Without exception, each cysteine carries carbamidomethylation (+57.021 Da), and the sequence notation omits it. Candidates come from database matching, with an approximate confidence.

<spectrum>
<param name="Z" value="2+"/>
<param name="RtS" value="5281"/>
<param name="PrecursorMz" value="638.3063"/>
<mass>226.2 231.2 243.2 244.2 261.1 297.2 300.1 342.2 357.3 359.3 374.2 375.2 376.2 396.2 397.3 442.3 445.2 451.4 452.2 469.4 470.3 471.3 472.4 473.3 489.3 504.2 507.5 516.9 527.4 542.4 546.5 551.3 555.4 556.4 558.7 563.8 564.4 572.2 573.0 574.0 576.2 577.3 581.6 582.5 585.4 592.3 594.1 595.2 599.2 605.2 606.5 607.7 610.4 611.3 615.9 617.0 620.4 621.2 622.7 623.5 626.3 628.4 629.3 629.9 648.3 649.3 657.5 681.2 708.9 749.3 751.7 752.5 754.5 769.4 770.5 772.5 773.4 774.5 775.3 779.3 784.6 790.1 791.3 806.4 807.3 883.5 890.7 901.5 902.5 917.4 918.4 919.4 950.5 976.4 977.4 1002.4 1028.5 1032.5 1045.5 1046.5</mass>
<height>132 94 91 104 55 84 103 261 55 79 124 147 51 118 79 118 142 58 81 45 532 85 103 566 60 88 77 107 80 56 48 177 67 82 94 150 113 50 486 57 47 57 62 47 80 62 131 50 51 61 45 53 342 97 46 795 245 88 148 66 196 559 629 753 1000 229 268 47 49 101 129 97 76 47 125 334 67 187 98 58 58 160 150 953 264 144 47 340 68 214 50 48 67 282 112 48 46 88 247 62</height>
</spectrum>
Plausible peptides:
- GEIGIGTPPQCF | 0.99
Mods: only the fixed ones
Chemical formula: C56H86N14O18S
Theoretical neutral mass: 1274.5965 Da
Explained intensity: 36%
Bonds covered: 7 of 11
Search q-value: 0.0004
Taxon: Homo sapiens
Labelled peaks: b3 300.1 | b4 357.3 | a5 442.3 | b5-H2O 452.2 | b5 470.3 | b5 13C 471.3 | b6 527.4 | y4 551.3 | b7-H2O 610.4 | b7-H2O 13C 611.3 | b7 628.4 | prec-H2O++ 629.3 | y5 648.3 | y5 13C 649.3 | y6 749.3 | y7 806.4 | y7 13C 807.3 | b10 950.5 | y9 976.4 | y9 13C 977.4

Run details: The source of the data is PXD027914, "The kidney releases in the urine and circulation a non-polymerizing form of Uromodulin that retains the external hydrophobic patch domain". Sample: Homo sapiens. Experimental condition: method: Orbitrap Fusion Lumos, chymotrypsin digest, CID. Proteins were proteolysed with chymotrypsin. Fragmentation technique: CID. The fragment scans are low resolution (about ±0.5 m/z).